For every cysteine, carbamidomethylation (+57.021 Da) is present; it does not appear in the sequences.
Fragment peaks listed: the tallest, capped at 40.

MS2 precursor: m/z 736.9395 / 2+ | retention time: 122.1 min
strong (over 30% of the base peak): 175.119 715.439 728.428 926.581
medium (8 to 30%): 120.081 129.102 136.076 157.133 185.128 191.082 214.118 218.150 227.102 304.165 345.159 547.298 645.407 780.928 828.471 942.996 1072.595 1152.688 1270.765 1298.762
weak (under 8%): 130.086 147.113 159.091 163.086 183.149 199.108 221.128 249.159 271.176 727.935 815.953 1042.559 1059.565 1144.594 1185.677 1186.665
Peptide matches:
* (carb)-FLSRPALPFILR (moderate)
Neutral mass: 1471.864 Da
Fragment assignments: 120.081 [immonium F]; 157.133 [int(AL-CO)]; 163.086 [a1]; 175.119 [y1]; 185.128 [int(AL)]; 191.082 [b1]; 271.176 [y2-NH3]; 304.165 [b2]; 547.298 [b4]; 645.407 [y5]; 727.935 [parent-H2O²⁺]; 728.428 [parent-NH3²⁺]; 828.471 [b7]; 926.581 [y8]; 1072.595 [b9]; 1152.688 [y10-NH3]; 1185.677 [b10]; 1270.765 [a11]; 1298.762 [b11]

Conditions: Peptides were produced with trypsin as the protease. Fragmentation: HCD; instrument: Orbitrap Exploris 480.